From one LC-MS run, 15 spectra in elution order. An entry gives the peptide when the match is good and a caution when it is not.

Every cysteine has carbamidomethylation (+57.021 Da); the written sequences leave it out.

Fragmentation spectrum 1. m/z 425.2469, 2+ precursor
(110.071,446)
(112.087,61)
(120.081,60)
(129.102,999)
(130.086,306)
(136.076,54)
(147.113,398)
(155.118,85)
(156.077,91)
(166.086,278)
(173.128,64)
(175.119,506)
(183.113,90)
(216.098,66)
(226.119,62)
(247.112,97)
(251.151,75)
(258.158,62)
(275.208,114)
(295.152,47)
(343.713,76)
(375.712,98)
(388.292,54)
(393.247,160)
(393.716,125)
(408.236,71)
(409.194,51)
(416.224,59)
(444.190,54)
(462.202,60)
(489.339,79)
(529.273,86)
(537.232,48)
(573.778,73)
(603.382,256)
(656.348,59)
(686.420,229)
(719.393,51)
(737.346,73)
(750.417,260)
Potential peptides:
#1 VM(ox)NTLKK, probability 95%
Modified residues: oxidation on M2
Precursor mass error: +0.3 ppm
Intensity explained: 56%
Peak assignments:
y_1-H2O	129.102
y_1-NH3	130.086
y_1	147.113
b_2-CH4SO	183.113
b_2	247.112
y_2	275.208
y_6-CH4SO 2+	343.713
y_6 2+	375.712
y_3	388.292
p-CH4SO 2+	393.247
b_4-H2O	444.190
b_4	462.202
y_4	489.339
y_5	603.382
y_6-CH4SO	686.420
y_6	750.417

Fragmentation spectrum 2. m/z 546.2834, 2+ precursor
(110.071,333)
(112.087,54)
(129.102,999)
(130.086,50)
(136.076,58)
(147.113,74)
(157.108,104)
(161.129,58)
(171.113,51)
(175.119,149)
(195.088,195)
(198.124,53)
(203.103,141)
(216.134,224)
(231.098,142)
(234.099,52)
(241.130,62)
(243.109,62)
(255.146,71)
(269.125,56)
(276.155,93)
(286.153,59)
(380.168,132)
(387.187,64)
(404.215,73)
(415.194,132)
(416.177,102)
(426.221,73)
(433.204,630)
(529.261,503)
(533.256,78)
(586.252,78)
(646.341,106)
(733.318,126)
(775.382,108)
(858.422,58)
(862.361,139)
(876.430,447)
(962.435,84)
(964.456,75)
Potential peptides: unidentified

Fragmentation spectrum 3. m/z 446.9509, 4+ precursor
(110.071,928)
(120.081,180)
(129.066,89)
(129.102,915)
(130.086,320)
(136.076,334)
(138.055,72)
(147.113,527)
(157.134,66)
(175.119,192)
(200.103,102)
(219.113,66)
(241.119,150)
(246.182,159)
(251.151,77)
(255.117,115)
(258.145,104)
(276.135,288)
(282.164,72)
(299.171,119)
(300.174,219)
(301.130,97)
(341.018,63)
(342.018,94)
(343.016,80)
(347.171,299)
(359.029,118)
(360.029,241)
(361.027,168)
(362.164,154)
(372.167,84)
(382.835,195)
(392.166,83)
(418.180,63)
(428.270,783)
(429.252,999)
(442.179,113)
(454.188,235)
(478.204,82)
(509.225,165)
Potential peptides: none found

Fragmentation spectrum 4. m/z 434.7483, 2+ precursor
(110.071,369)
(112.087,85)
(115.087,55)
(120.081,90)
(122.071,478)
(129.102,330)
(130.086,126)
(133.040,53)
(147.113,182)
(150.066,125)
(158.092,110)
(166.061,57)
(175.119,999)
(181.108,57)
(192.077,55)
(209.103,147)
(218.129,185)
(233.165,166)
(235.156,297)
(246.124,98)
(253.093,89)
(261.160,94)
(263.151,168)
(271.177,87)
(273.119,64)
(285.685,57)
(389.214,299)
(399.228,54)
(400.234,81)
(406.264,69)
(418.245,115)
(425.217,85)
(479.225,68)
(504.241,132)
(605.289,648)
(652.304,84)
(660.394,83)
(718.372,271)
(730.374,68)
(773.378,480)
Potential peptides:
#1 AHAIDTIK, probability 60%
#2 none of these, probability 40%
Peak assignments:
H immonium	110.071
y_1-H2O	129.102
y_1-NH3	130.086
y_1	147.113
a_2	181.108
b_2	209.103
y_7 2+	399.228
y_6	660.394

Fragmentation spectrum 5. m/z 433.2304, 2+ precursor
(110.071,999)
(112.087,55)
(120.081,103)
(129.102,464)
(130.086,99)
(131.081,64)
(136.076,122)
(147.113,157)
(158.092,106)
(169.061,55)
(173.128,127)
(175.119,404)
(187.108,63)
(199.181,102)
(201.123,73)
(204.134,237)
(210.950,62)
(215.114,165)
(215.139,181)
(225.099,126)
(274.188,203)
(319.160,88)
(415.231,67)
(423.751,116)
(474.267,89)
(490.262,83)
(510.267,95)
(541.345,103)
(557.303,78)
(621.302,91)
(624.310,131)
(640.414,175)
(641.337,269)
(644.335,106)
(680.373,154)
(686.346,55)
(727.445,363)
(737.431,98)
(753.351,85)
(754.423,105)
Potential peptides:
#1 GQGLATYR, probability 65%
#2 none of these, probability 35%
Peak assignments:
R-NH3 immonium	112.087
Y immonium	136.076
a_2	158.092
b_2-NH3	169.061
y_1	175.119
a_3	215.114
b_3-H2O	225.099
y_4	510.267
y_6	680.373

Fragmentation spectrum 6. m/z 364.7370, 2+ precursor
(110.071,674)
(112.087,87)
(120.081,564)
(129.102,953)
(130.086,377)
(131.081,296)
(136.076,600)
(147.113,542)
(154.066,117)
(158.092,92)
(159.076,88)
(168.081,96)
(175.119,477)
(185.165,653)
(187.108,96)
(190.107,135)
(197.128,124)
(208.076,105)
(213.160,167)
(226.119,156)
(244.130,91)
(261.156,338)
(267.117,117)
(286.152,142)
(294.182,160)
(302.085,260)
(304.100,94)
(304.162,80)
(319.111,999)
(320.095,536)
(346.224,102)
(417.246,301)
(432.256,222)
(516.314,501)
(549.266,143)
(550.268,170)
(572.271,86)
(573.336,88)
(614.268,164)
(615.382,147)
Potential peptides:
#1 IVVGVNK, probability 90%
Modified residues: none
Precursor mass error: +0.3 ppm
Intensity explained: 37%
Peak assignments:
y_1-H2O	129.102
y_1-NH3	130.086
y_1	147.113
a_2	185.165
b_2	213.160
y_2-NH3	244.130
y_2	261.156
y_4	417.246
y_5	516.314
y_6	615.382

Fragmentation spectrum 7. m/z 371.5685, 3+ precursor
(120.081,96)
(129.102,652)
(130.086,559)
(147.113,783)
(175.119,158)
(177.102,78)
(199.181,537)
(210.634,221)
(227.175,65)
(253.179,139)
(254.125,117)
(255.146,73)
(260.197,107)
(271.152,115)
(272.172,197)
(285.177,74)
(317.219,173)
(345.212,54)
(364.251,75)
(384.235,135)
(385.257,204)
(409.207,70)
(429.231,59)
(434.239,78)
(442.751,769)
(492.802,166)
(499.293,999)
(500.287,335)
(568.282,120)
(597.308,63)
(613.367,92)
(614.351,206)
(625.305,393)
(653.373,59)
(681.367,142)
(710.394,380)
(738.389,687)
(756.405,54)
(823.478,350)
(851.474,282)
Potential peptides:
#1 KAADILAVRR, probability 75%
#2 none of these, probability 25%
Peak assignments:
y_1	175.119
y_6 2+	364.251
y_9 2+	492.802
b_5	499.293

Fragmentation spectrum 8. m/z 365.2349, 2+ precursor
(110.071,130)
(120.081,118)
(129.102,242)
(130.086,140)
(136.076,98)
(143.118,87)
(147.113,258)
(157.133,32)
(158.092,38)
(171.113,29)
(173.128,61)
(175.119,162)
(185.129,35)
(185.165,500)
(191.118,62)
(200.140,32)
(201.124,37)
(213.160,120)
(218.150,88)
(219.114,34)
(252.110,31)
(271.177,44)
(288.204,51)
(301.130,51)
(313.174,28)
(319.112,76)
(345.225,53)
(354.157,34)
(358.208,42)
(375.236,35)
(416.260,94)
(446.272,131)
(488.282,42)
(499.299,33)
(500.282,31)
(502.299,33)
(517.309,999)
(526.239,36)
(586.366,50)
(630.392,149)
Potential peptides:
#1 VIAASIR, probability 98%
Modified residues: none
Precursor mass error: +1.1 ppm
Intensity explained: 58%
Peak assignments:
int IA-CO	157.133
y_1-NH3	158.092
int SI-CO	173.128
y_1	175.119
int IA	185.129
a_2	185.165
int SI	201.124
b_2	213.160
y_2-NH3	271.177
y_2	288.204
y_3-NH3	358.208
y_3	375.236
y_4	446.272
y_5-H2O	499.299
y_5-NH3	500.282
y_5	517.309
y_6	630.392

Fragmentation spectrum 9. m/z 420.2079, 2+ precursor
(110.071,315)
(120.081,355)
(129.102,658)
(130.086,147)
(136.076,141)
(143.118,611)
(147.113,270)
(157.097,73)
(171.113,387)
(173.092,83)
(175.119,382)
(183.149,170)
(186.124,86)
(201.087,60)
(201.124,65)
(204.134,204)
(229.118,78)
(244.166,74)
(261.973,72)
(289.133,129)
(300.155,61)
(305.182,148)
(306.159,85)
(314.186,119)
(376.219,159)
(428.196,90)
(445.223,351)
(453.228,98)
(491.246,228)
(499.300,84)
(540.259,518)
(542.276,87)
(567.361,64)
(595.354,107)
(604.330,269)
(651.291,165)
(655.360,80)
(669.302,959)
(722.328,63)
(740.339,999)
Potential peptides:
#1 VAESFMR, probability 98%
Modified residues: none
Precursor mass error: +0.6 ppm
Intensity explained: 54%
Peak assignments:
F immonium	120.081
a_2	143.118
b_2	171.113
int AE-CO	173.092
y_1	175.119
int AE	201.087
y_2-NH3	289.133
b_3	300.155
y_2	306.159
y_3	453.228
y_4	540.259
y_5-H2O	651.291
y_5	669.302
y_6-H2O	722.328
y_6	740.339

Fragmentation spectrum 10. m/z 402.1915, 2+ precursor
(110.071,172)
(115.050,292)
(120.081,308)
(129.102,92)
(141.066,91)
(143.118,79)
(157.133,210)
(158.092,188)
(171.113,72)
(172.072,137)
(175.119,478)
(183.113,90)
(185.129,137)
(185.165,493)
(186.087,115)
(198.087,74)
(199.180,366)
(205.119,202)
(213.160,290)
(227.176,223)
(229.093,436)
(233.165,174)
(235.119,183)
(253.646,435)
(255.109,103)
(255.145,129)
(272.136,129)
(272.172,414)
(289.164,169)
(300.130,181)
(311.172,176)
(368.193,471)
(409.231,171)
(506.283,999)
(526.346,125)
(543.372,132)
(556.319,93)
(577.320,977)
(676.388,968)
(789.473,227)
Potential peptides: unassigned
Several fragments fit a peptide of similar m/z: GGNAIIVAPHPR (3+), giving b_2 115.050, y_1 175.119, b_3 229.093, y_2 272.172, b_4 300.130, y_3 409.231, y_4 506.283, y_5 577.320, y_6 676.388, y_7 789.473

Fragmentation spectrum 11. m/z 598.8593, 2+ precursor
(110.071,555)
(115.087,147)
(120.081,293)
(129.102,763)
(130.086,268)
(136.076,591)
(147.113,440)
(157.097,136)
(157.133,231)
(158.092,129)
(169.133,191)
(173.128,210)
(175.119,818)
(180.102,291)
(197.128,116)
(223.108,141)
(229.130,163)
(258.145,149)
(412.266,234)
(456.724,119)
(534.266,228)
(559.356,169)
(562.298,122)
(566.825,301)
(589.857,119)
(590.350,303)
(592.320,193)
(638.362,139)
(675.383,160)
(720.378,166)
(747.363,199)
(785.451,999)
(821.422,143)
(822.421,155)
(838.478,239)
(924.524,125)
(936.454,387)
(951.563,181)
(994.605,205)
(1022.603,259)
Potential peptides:
#1 ETRLPGAILAR, probability 70%
#2 none of these, probability 30%
Peak assignments:
y_1-NH3	158.092
y_1	175.119
y_2-NH3	229.130
p-H2O 2+	589.857
p-NH3 2+	590.350
b_8	838.478
b_9	951.563
a_10	994.605
b_10	1022.603

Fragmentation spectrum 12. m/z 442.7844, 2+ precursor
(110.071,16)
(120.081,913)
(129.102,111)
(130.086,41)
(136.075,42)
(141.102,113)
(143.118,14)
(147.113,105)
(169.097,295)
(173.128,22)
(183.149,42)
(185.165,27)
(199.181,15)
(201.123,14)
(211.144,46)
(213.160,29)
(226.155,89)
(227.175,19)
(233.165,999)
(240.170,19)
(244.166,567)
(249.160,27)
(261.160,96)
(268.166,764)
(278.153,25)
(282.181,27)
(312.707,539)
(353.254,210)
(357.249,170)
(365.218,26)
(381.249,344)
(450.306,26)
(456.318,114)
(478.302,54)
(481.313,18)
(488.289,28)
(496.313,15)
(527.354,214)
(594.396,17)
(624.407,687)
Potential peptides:
#1 FIPAVLPK, probability 95%
Modified residues: none
Precursor mass error: +1.3 ppm
Intensity explained: 92%
Peak assignments:
F immonium	120.081
y_1-H2O	129.102
y_1-NH3	130.086
int PA-CO	141.102
y_1	147.113
int PA	169.097
int IP-CO	183.149
int VL-CO	185.165
int IP	211.144
int VL	213.160
y_2-H2O	226.155
a_2	233.165
y_2	244.166
b_2	261.160
int PAV	268.166
int IPA	282.181
y_6 2+	312.707
y_3	357.249
int IPAV	381.249
y_4	456.318
int PAVLP	478.302
y_5	527.354
y_6	624.407

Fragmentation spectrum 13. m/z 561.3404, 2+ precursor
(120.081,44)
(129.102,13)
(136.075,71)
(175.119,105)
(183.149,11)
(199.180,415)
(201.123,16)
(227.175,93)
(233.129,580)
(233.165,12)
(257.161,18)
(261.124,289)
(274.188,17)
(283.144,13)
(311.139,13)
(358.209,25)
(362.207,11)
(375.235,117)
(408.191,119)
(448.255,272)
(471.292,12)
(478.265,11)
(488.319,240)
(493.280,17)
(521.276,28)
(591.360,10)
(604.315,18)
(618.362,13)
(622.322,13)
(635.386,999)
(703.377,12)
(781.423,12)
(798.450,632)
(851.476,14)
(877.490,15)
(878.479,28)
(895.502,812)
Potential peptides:
#1 LLPYFITVR, probability 99%
Modified residues: none
Precursor mass error: +1.6 ppm
Intensity explained: 98%
Peak assignments:
F immonium	120.081
Y immonium	136.075
y_1	175.119
a_2	199.180
int TV	201.123
b_2	227.175
int PY-CO	233.129
y_2-NH3	257.161
int PY	261.124
y_2	274.188
int YF-CO	283.144
int YF	311.139
y_3-NH3	358.209
int FIT	362.207
y_3	375.235
int PYF	408.191
y_7 2+	448.255
y_4-NH3	471.292
y_4	488.319
int LPYF	521.276
y_5-NH3	618.362
int PYFIT	622.322
y_5	635.386
y_6-NH3	781.423
y_6	798.450
y_7-H2O	877.490
y_7-NH3	878.479
y_7	895.502

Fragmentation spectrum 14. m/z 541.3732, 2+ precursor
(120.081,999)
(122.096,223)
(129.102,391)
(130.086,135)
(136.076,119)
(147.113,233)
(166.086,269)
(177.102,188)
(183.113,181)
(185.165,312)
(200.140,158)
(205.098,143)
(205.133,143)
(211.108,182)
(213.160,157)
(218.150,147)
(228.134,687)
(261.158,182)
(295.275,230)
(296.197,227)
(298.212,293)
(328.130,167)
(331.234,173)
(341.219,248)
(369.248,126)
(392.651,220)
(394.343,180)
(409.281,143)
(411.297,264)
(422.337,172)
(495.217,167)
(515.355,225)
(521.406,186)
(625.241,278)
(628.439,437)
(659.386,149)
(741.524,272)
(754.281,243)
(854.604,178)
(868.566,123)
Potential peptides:
#1 LNLLIALLAK, probability 95%
Modified residues: none
Precursor mass error: +4.4 ppm
Intensity explained: 43%
Peak assignments:
y_1-H2O	129.102
y_1-NH3	130.086
y_1	147.113
a_2	200.140
b_2-NH3	211.108
y_2	218.150
b_2	228.134
int LIA	298.212
y_3	331.234
b_3	341.219
int ALLA	369.248
int LLIA	411.297
y_5	515.355
y_6	628.439
y_7	741.524
y_8	854.604

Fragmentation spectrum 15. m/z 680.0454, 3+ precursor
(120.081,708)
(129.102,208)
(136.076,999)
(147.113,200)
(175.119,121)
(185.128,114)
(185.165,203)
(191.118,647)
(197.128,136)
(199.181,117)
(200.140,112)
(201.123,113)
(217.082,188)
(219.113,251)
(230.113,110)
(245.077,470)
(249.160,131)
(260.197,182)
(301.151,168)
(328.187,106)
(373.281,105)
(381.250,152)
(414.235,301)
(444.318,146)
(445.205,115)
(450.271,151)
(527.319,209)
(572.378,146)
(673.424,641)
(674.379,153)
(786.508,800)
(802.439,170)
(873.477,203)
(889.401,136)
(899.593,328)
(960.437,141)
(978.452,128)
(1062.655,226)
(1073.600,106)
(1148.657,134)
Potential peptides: unidentified
Several fragments fit a peptide of similar m/z: AFGGSDSLATAYIITQAILK (3+), giving y_1 147.113, b_2 219.113, y_2 260.197, y_3 373.281, y_4 444.318, y_5 572.378, y_6 673.424, y_7 786.508, y_8 899.593, b_11 978.452, y_9 1062.655

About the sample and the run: enzyme=trypsin. Instrument: Orbitrap Exploris 480, HCD.